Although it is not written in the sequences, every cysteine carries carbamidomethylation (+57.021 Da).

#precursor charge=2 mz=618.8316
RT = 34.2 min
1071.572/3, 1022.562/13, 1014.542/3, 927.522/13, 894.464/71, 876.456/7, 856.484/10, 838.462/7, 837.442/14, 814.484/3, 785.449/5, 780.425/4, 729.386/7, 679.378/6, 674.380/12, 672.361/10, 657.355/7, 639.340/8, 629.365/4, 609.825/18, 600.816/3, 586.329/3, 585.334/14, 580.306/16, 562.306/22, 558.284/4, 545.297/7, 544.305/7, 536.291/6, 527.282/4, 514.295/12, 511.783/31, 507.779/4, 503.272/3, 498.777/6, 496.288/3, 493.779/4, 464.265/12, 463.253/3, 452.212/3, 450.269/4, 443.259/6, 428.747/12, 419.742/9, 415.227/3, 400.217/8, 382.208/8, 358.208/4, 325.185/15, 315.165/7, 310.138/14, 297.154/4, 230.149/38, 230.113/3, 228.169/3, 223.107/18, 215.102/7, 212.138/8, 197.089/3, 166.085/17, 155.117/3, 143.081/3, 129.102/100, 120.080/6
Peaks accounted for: 120.080 is Imm-F | 143.081 is internal-AA | 166.085 is y1 | 197.089 is b2-H2O | 212.138 is internal-TK-H2O | 215.102 is b2 | 223.107 is y2 | 228.169 is internal-VK | 230.113 is internal-AAS | 230.149 is internal-TK | 310.138 is y3 | 315.165 is internal-GGTV | 325.185 is b3-H2O | 358.208 is internal-KAAS | 382.208 is b4-H2O | 400.217 is b4 | 419.742 is b9-H2O++ | 428.747 is b9++ | 452.212 is y5 | 464.265 is b10++ | 498.777 is b11-H2O++ | 503.272 is y11-NH3++ | 507.779 is b11++ | 511.783 is y11++ | 527.282 is b12-H2O++ | 536.291 is b12++ | 558.284 is b6 | 562.306 is y12++ | 580.306 is y6 | 609.825 is precursor-H2O++ | 639.340 is b7-H2O | 657.355 is b7 | 679.378 is y7 | 780.425 is y8 | 785.449 is b8 | 837.442 is y9 | 856.484 is b9 | 876.456 is y10-H2O | 894.464 is y10 | 927.522 is b10 | 1022.562 is y11 | 1071.572 is b12
Candidate: (ac)-ATKGGTVKAASGF
ID confidence: 99%
Mods: acetylation on the N-terminus | Calculated monoisotopic mass: 1235.6510 Da | Precursor mass error: -1.9 ppm | Backbone bonds with an ion: 12 of 12 | Protein: Annexin A4 (ANXA4, P09525) | Protein positions: 2-14 | Species: Homo sapiens | Neutral mass: 1235.649 Da | Order taken from the database: none

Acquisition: In terms of species, the sample is from Homo sapiens. How were the ions fragmented? By HCD.